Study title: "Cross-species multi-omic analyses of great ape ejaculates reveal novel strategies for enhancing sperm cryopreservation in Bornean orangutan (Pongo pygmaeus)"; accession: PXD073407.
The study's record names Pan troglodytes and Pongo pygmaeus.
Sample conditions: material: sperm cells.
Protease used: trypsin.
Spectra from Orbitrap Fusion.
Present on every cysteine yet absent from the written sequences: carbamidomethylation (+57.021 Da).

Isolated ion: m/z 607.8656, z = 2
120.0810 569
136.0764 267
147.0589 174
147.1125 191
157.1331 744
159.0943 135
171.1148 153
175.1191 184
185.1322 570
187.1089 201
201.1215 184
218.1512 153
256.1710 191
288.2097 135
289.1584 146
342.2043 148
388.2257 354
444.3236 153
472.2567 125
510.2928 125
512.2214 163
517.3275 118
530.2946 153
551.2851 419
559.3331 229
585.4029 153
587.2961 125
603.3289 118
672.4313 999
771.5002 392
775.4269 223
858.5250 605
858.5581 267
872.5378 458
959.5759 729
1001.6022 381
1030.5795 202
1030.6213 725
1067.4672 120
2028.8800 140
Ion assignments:
* 147.1125 = y(1) +K
* 218.1512 = y(2) +A
* 444.3236 = y(4) +IL
* 672.4313 = y(6) +LD
* 771.5002 = y(7) +V
* 858.5250 = y(8) +S
* 959.5759 = y(9) +T
* 1030.6213 = y(10) +A
* 201.1215 = y(2)-NH3
* 157.1331 = a(2)
* 187.1089 = internal SV
* 342.2043 = internal LDI
Call: ALATSVLDILAK
Estimated confidence: 0.99
Other candidates: none
Chemical formula: C55H99N13O17
Calculated monoisotopic mass: 1213.7282 Da
Precursor mass error: -9.5 ppm
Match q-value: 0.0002
Order not shown by the fragments: A1-L2, L7-D8